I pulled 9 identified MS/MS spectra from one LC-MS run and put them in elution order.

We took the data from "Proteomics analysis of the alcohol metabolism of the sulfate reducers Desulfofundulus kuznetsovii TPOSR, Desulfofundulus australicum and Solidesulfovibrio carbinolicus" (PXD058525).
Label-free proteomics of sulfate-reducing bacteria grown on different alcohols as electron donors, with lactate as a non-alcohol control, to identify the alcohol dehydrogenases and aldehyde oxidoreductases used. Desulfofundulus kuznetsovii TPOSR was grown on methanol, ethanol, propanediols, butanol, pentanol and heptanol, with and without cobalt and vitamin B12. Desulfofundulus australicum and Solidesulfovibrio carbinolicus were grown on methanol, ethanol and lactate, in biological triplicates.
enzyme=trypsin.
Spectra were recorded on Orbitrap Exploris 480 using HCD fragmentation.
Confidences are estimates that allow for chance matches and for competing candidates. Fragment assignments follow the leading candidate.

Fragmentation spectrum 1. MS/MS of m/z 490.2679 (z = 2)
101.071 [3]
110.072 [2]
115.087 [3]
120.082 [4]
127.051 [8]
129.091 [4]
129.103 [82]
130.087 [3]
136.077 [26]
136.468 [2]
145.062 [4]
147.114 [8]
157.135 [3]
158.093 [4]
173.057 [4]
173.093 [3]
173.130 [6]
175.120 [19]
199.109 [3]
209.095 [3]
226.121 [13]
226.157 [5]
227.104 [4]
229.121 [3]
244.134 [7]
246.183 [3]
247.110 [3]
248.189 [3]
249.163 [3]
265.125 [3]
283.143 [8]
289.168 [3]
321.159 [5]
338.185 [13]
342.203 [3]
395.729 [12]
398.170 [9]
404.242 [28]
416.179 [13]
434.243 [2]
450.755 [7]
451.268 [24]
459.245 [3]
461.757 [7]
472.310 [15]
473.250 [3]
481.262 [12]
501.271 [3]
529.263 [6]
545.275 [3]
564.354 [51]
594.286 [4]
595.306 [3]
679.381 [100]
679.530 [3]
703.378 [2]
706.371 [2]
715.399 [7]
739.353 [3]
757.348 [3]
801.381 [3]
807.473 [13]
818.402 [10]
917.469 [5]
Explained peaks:
136.08	Imm-Y
145.06	a2
158.09	y1-17
173.06	b2
175.12	y1
229.12	internal DL
283.14	b3-18
321.16	y2-17
338.19	y2
342.20	internal DLL
395.73	y6-17^2
398.17	b4-18
404.24	y6^2
416.18	b4
434.24	y3-17
451.27	y3
461.76	y7^2
481.26	p-18^2
501.27	a5
529.26	b5
564.35	y4
679.38	y5
807.47	y6
Putative IDs:
1. GDKDLLYR (0.99)
Chemical formula: C43H70N12O14
Intensity explained: 59%
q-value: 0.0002

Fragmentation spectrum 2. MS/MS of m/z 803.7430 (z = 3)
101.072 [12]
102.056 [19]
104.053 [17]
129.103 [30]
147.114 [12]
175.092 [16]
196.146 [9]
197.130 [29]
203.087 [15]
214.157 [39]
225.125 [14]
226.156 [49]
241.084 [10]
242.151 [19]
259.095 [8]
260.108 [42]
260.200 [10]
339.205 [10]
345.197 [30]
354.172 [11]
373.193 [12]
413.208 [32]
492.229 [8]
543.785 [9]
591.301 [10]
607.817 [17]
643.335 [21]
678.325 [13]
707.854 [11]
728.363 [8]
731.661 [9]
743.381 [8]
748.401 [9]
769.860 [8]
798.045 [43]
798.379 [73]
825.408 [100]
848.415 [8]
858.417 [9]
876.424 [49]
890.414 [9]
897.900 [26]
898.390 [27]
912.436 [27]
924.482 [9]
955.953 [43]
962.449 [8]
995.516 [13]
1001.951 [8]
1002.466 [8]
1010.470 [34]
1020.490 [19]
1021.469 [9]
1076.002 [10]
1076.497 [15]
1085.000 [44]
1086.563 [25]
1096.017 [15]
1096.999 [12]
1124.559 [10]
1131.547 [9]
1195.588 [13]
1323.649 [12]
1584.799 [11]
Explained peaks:
101.07	Imm-Q
102.06	Imm-E
104.05	Imm-M
339.21	internal PIQ
413.21	y7^2
492.23	y4
543.79	b10^2
591.30	y5
607.82	b11^2
643.34	b12^2
678.33	b6
707.85	b13^2
728.36	y6
743.38	b14^2
825.41	y7
858.42	b8-18
876.42	b8
924.48	y8
995.52	y9
1086.56	b10
1124.56	y10
1195.59	y11
1323.65	y12
1584.80	b15
Putative IDs:
1. RAGYETPTPIQAEAVPHVMEGR (0.99)
Chemical formula: C104H165N31O33S
Intensity explained: 35%
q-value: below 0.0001

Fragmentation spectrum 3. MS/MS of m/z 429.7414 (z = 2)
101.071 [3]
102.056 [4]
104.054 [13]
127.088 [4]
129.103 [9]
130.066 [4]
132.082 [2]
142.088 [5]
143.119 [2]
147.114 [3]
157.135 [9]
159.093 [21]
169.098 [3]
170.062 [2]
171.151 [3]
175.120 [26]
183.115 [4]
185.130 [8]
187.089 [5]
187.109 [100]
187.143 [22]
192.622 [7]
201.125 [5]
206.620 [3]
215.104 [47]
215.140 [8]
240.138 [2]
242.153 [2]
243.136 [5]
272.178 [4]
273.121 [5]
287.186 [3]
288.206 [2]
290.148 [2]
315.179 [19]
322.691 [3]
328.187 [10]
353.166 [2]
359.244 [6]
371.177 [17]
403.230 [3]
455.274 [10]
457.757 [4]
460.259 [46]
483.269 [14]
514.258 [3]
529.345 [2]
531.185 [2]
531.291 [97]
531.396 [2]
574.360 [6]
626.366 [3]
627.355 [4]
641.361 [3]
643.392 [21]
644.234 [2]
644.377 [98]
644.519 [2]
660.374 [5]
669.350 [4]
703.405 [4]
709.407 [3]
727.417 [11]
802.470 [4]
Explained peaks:
157.14	internal LA-28
175.12	y1
185.13	internal LA
187.11	a2
215.10	b2
242.15	internal LAG
273.12	y2-17
290.15	y2
322.69	y6^2
328.19	b3
403.23	y3
460.26	y4
531.29	y5
626.37	y6-18
627.36	y6-17
644.38	y6
Putative IDs:
1. DVLAGLDR (0.99)
Chemical formula: C36H63N11O13
Intensity explained: 61%
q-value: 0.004
Another precursor seems to contribute: RGTPAWLEVEGEKLK, 4+, precursor 428.99. Ions: y1 147.11, b3 315.18, b5 483.27, y5 574.36, b6 669.35, y6 703.41, y7 802.47

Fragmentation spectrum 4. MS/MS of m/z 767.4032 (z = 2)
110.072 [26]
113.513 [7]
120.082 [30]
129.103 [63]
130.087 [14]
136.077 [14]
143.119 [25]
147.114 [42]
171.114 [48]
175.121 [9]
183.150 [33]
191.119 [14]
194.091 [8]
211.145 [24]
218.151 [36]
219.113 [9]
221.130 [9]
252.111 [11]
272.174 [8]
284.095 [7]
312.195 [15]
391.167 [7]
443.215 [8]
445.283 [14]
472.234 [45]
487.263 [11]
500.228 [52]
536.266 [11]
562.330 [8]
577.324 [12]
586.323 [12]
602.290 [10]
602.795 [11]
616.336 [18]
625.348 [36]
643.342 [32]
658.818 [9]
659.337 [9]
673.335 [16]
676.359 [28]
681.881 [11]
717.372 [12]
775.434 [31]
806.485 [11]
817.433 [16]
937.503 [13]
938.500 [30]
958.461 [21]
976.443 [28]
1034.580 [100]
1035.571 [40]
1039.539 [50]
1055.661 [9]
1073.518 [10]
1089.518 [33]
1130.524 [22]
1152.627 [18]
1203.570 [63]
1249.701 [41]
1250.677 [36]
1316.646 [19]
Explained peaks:
110.07	Imm-H
120.08	Imm-F
129.10	y1-18
130.09	y1-17
147.11	y1
218.15	y2
221.13	a2
252.11	internal GGH
445.28	y4
472.23	a5
500.23	b5
536.27	b10-18^2
577.32	y10-18^2
586.32	y10^2
602.29	b11^2
602.80	b11^2+i
643.34	y12^2
658.82	b12^2
806.49	y7
976.44	b9
1034.58	y9
1089.52	b10
1203.57	b11
1316.65	b12
Putative IDs:
1. TFGGHPMTFLNIAK (0.99)
Chemical formula: C71H108N18O18S
Intensity explained: 49%
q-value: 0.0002

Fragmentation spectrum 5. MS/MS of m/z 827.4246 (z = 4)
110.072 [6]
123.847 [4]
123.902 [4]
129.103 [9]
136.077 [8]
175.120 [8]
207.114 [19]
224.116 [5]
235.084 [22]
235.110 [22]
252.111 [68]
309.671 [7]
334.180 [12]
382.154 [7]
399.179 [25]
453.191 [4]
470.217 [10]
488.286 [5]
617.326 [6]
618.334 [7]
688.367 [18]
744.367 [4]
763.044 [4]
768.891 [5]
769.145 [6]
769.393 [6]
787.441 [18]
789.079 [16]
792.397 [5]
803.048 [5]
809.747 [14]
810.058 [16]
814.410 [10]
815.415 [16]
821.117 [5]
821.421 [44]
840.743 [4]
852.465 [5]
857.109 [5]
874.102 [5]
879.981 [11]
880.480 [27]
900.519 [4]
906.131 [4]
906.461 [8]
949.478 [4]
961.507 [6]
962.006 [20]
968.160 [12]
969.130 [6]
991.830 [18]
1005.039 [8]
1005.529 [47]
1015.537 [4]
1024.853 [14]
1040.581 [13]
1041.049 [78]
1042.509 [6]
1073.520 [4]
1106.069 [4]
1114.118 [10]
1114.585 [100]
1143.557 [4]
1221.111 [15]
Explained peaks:
110.07	Imm-H
136.08	Imm-Y
175.12	y1
207.11	a2
235.11	b2
334.18	b3
488.29	y4
617.33	y5
688.37	y6
763.04	y21^3
768.89	y29^4
769.15	y29^4+i
769.39	y29^4+2i
787.44	y7
803.05	b23^3
814.41	y23^3
840.74	b24^3
857.11	y24^3
900.52	y8
906.13	y25^3
906.46	y25^3+i
968.16	y27^3
991.83	y28^3
1015.54	y9
1024.85	y29^3
1221.11	y23^2
Putative IDs:
1. AYVAGEFKPGGGSHSGRDWGKFDIVAEVVDR (0.90)
Chemical formula: C148H220N42O45
Intensity explained: 28%
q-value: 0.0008

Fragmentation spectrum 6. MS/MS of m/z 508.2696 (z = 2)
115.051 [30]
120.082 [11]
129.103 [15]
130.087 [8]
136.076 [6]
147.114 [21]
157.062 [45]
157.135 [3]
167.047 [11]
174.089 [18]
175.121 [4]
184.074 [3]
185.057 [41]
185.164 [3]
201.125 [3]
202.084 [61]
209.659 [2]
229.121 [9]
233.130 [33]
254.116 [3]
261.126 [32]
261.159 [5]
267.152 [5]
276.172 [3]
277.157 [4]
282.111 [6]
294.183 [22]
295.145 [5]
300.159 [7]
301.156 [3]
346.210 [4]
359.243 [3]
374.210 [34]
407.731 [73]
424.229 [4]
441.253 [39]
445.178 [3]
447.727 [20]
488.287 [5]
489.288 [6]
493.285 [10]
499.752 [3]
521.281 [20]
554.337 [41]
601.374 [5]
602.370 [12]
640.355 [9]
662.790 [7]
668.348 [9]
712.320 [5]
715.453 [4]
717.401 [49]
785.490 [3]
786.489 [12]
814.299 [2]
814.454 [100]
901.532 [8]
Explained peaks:
120.08	Imm-F
129.10	y1-18
130.09	y1-17
136.08	Imm-Y
147.11	y1
174.09	a2
184.07	b2-18
185.06	b2-17
202.08	b2
233.13	internal PY-28
261.13	internal PY
267.15	internal FF-28
276.17	y2-18
277.16	y2-17
282.11	b3-17
294.18	y2
295.15	internal FF
374.21	internal PYI
407.73	y6^2
424.23	y3-17
441.25	y3
445.18	b4-17
499.75	p-17^2
521.28	internal PYIF
554.34	y4
668.35	internal PYIFF
717.40	y5
814.45	y6
Putative IDs:
1. SNPYIFFK (0.99)
Chemical formula: C51H70N10O12
Intensity explained: 73%
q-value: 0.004
Another precursor seems to contribute: LDALLEIAR, 2+, precursor 507.31. Ions: y1 175.12, b2 229.12, b3 300.16, y3 359.24, y4 488.29, y5 601.37, y7 785.49

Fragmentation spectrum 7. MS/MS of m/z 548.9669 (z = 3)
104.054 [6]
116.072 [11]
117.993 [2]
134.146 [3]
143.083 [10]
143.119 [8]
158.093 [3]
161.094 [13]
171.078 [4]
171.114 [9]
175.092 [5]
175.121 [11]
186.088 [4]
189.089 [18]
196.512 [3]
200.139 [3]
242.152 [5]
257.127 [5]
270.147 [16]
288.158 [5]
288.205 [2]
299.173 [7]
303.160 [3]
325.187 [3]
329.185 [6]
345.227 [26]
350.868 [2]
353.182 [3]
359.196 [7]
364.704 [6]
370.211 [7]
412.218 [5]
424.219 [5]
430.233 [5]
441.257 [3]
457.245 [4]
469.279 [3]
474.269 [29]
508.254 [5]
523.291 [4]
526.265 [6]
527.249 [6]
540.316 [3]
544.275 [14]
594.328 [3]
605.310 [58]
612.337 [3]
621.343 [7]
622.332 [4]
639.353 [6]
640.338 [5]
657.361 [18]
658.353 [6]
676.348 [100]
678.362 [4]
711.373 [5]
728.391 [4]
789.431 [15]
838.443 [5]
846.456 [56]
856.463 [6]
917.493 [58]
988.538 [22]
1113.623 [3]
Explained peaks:
104.05	Imm-M
143.08	internal AA
143.12	internal VA-28
158.09	y1-17
161.09	a2
171.08	b2-18
171.11	internal VA
175.12	y1
186.09	internal AN
189.09	b2
242.15	internal VAA
257.13	internal AAN
270.15	b3-18
288.16	b3
288.21	y2
299.17	internal ANL
303.16	y5^2
345.23	y3
359.20	b4
370.21	internal AANL
412.22	b5-18
430.23	b5
457.25	y4-17
474.27	y4
526.27	b6-18
527.25	b6-17
544.28	b6
605.31	y5
639.35	b7-18
640.34	b7-17
657.36	b7
676.35	y6
711.37	b8-17
728.39	b8
789.43	y7
838.44	b10-18
846.46	y8
856.46	b10
917.49	y9
988.54	y10
Putative IDs:
1. STVAANLAAGLAMEGLR (0.99)
Chemical formula: C69H121N21O23S
Intensity explained: 86%
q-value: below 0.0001

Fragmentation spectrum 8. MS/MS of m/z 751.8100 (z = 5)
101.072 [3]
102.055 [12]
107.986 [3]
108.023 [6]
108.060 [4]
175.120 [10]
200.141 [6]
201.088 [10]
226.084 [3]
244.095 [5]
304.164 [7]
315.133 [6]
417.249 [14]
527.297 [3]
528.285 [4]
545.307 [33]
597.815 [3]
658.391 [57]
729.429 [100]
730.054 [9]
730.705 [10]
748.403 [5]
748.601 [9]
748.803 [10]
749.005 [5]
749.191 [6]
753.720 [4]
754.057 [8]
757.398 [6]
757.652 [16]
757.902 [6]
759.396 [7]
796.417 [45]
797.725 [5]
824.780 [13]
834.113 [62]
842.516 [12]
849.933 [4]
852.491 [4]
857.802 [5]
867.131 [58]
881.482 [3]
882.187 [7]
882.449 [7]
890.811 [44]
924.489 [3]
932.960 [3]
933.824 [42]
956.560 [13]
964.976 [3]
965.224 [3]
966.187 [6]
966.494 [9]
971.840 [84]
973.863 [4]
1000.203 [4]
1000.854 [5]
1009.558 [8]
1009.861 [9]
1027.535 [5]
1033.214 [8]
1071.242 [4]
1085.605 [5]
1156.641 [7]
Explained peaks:
101.07	Imm-Q
102.06	Imm-E
175.12	y1
201.09	internal AE
226.08	internal NE-18
244.10	internal NE
304.16	y2
315.13	internal DAQ
417.25	y3
527.30	y4-18
528.29	y4-17
545.31	y4
658.39	y5
729.43	y6
730.05	b18^3
748.40	p-17^5
748.60	p-17^5+i
748.80	p-17^5+2i
749.01	p-17^5+3i
753.72	b19^3
754.06	b19^3+i
796.42	b20^3
834.11	b21^3
842.52	y7
867.13	b22^3
890.81	b23^3
933.82	b24^3
956.56	y8
971.84	b25^3
1033.21	b27^3
1085.61	y9
1156.64	y10
Putative IDs:
1. FGREFTVEVNEIRRPEIDAQLVAENIALQLER (0.90)
Chemical formula: C165H268N48O52
Intensity explained: 79%
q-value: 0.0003

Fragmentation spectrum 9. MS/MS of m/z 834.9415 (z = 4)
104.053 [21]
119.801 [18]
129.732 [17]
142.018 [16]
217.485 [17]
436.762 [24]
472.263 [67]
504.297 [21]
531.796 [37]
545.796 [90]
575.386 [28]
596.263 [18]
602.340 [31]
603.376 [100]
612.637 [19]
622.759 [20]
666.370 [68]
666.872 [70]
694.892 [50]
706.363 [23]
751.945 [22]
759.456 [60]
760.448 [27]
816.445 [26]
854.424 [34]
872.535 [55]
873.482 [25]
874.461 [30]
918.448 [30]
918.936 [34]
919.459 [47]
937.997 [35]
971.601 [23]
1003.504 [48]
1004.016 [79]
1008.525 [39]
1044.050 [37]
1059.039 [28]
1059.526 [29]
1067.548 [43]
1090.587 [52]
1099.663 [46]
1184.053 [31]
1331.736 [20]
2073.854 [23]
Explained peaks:
104.05	Imm-M
472.26	b9^2
545.80	b10^2
575.39	a5
602.34	b11^2
603.38	b5
612.64	b16^3
666.37	b12^2
666.87	b12^2+i
694.89	y15^2
759.46	y8
872.54	y9
873.48	y18^2
918.45	b16^2
938.00	y19^2
971.60	y10
1003.50	y20^2
1059.04	y21-17^2
1067.55	y21^2
1090.59	b10
1099.66	y12
1331.74	b12
Putative IDs:
1. RLPHVPDGAFIQMEDEIASMGAVIGASLAGRK (0.90)
Chemical formula: C145H238N42O44S2
Intensity explained: 60%
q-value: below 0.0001